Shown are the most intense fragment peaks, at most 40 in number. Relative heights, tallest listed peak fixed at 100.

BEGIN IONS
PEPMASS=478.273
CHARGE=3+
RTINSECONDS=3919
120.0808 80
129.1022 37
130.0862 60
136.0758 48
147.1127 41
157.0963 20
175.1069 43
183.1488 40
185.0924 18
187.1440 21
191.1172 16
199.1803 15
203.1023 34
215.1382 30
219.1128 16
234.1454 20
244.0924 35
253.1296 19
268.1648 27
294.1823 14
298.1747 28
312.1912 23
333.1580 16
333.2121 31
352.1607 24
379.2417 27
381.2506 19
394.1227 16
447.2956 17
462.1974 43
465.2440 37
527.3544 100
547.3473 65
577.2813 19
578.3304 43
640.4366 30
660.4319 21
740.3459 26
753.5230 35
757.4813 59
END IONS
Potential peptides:
#1 FANEITPITISVK, 99%
Modifications: none; Calculated monoisotopic mass: 1431.7973 Da; Intensity explained: 44%; Cleavages seen: 8 of 12; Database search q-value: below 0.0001; Order not fixed by the main ion series: F1-A2, I5-T6, T9-I10, S11-V12
Peak labels: y1 = 147.1127 | y3 = 333.2121 | y5 = 547.3473 | y6 = 660.4319 | y7 = 757.4813 | y7²⁺ = 379.2417 | b2 = 219.1128 | b3 = 333.1580 | b4 = 462.1974 | y1-H2O = 129.1022 | y1-NH3 = 130.0862 | y4-NH3²⁺ = 215.1382 | a2 = 191.1172 | internal ITP-H2O = 294.1823 | internal ITP = 312.1912 | imm F = 120.0808

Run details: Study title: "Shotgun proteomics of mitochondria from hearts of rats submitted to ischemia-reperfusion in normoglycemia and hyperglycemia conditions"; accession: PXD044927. The sample is from Rattus norvegicus. Sample conditions: material: cardiac mitochondria; treatment: ex vivo ischemia-reperfusion; medium: hyperglycemic Krebs-Henseleit buffer. The enzyme used for digestion was trypsin. The mass spectrometer used for acquisition was Q Exactive HF.